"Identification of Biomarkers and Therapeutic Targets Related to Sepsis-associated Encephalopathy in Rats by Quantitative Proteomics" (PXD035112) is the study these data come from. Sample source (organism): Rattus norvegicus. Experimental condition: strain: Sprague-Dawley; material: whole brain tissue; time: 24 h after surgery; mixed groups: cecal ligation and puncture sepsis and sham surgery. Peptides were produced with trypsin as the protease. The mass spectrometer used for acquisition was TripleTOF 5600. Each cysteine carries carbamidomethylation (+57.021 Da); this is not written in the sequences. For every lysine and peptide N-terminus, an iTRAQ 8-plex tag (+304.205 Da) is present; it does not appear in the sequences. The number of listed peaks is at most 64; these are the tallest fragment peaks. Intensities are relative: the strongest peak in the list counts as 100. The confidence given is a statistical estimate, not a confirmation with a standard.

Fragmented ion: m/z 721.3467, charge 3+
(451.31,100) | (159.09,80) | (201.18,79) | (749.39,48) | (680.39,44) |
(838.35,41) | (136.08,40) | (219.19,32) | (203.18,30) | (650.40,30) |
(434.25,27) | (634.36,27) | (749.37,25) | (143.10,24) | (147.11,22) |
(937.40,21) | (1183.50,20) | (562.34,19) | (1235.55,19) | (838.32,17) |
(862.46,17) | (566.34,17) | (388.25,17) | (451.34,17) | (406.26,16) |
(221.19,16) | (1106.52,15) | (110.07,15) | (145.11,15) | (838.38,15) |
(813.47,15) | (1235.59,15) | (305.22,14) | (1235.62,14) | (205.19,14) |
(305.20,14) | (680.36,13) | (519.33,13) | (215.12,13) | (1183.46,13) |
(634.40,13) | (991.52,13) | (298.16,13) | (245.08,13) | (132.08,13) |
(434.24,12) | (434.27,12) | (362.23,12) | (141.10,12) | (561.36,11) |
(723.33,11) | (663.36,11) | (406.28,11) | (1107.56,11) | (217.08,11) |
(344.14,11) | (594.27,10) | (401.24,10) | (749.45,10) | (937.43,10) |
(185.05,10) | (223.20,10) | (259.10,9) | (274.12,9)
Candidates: {"ECEDVMDWINDK": "confident, 99%"}
Mods: only the fixed ones; Molecular formula: C78[13C]14H144N22[15N]2O31S2; Calculated monoisotopic mass: 2161.0281 Da; Matched intensity: 22%; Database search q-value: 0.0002; Residues the ladder does not order: C2-E3, M6-D7, W8-I9, D11-K12
Explained peaks: 159.09 -> imm. W, 344.14 -> internal EDV, 406.26 -> a1, 434.25 -> b1, 566.34 -> y2, 663.36 -> y3-NH3, 680.39 -> y3, 723.33 -> b3, 838.35 -> b4, 937.43 -> b5, 1183.50 -> b7